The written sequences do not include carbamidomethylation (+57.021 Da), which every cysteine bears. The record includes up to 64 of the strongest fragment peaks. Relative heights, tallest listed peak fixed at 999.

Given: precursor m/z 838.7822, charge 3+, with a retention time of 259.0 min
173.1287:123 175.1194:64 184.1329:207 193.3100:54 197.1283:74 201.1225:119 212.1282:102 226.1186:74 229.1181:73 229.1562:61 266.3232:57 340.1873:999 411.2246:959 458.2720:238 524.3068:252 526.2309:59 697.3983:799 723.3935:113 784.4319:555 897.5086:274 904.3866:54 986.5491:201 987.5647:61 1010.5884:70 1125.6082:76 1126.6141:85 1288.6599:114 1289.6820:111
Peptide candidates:
  LVQAIQATAETVYDILSPAAPVSR as its M+1 isotope - 45%
  LVQAIQ[Deamidated]ATAETVYDILSPAAPVSR - 25%
  LVQ[Deamidated]AIQATAETVYDILSPAAPVSR - 15%
Protein match: Autophagy-related protein 2 homolog A (ATG2A, Q2TAZ0) | Taxon: Homo sapiens
Peak assignments (first sequence): 175.1194 y(1), 458.2720 y(4), 697.3983 y(7), 784.4319 y(8), 897.5086 y(9), 1010.5884 y(10), 1125.6082 y(11), 1126.6141 b(11)

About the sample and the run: Organism of origin: Homo sapiens. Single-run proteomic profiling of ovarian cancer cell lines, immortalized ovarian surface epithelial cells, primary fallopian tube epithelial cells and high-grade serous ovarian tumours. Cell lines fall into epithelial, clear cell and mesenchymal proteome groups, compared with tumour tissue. Enzyme: trypsin. The peptide ions were fragmented by HCD.